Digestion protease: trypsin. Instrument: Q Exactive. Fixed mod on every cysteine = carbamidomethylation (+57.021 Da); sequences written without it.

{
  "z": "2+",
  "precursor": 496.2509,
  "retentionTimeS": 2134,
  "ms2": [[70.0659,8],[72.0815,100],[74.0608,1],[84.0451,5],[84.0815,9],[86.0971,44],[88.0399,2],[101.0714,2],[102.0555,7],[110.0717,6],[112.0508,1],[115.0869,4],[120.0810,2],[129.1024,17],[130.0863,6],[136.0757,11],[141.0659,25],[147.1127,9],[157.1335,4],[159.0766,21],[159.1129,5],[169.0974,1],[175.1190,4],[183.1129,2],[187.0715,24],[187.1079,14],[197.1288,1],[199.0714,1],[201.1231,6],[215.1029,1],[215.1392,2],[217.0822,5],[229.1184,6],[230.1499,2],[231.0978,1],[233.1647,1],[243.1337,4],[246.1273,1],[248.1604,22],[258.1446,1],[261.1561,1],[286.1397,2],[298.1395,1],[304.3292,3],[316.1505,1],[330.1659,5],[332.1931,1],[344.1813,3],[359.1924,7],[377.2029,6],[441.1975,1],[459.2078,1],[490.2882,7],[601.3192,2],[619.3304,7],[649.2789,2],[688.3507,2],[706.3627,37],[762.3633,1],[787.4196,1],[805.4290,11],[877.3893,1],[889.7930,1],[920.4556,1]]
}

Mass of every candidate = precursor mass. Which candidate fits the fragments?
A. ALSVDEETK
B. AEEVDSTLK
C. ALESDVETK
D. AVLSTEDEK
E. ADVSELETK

It's E: ADVSELETK. Matching b and y ions: 4 for A, 2 for B, 4 for C, 3 for D and 10 for E.

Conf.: 0.99
Ion assignments: {"imm. V": 72.0815, "imm. T": 74.0608, "imm. E-H2O": 84.0451, "imm. K-NH3": 84.0815, "imm. L/I": 86.0971, "imm. D": 88.0399, "imm. E": 102.0555, "y1-H2O": 129.1024, "y1-NH3": 130.0863, "y1": 147.1127, "a2": 159.0766, "int(VS-CO)": 159.1129, "int(VS-H2O)": 169.0974, "b2": 187.0715, "int(VS)": 187.1079, "int(SE-H2O)": 199.0714, "int(DV)": 215.1029, "int(EL-CO)": 215.1392, "int(SE)": 217.0822, "y2-H2O": 230.1499, "int(ET)": 231.0978, "int(EL)": 243.1337, "y2": 248.1604, "a3": 258.1446, "b3": 286.1397, "int(VSE-H2O)": 298.1395, "int(VSE)": 316.1505, "int(SEL)": 330.1659, "int(LET)": 344.1813, "y3-H2O": 359.1924, "y3": 377.2029, "int(SELE)": 459.2078, "y4": 490.2882, "y5-H2O": 601.3192, "y5": 619.3304, "y6-H2O": 688.3507, "y6": 706.3627, "y7-H2O": 787.4196, "y7": 805.4290, "y8": 920.4556}